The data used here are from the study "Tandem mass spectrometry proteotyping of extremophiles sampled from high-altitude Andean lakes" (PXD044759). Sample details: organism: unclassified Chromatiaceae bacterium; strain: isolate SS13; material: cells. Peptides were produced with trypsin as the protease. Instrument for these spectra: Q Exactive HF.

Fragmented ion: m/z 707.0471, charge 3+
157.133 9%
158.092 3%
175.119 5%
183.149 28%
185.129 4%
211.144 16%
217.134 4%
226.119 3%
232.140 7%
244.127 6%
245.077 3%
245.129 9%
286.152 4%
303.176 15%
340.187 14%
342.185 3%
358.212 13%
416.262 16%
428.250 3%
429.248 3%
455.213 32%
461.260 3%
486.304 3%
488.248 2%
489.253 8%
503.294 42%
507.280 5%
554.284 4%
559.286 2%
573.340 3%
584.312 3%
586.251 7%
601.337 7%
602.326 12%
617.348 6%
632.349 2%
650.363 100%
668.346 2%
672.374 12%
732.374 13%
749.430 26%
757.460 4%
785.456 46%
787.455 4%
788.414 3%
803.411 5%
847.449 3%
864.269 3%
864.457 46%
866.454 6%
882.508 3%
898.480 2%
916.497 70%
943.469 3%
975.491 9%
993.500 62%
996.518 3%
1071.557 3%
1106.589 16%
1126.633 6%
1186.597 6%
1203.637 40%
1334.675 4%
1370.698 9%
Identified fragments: 157.133 a2 | 158.092 y1-NH3 | 175.119 y1 | 183.149 internal-PI-CO | 185.129 b2 | 211.144 internal-PI | 217.134 internal-PF-CO | 232.140 y2 | 244.127 internal-DK | 245.077 internal-ED | 245.129 internal-PF | 286.152 y3-NH3 | 303.176 y3 | 340.187 internal-PIE | 342.185 internal-IMP | 358.212 internal-PFI | 416.262 y4 | 428.250 b4 | 455.213 internal-PIED | 486.304 internal-KPFI | 488.248 y9-H2O(2+) | 489.253 internal-PFIM | 503.294 y5 | 507.280 b9(2+) | 554.284 internal-PIEDV | 602.326 y11(2+) | 632.349 y6-H2O | 650.363 y6 | 672.374 b6 | 749.430 y7 | 757.460 a7 | 785.456 b7 | 864.457 y8 | 898.480 b8-H2O | 916.497 b8 | 975.491 y9-H2O | 993.500 y9 | 996.518 b9-NH3 | 1106.589 y10 | 1126.633 b10 | 1203.637 y11 | 1334.675 y12 | 1370.698 b12
Best match: AIDKPFIMPIEDVFSIAGR (prob. 99%)
Modified residues: none; Elemental formula: C98H155N23O27S; Theoretical neutral mass: 2118.1183 Da; Matched intensity: 89%; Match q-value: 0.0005; Residues whose order the peaks leave open: A1-I2, D3-K4, P5-F6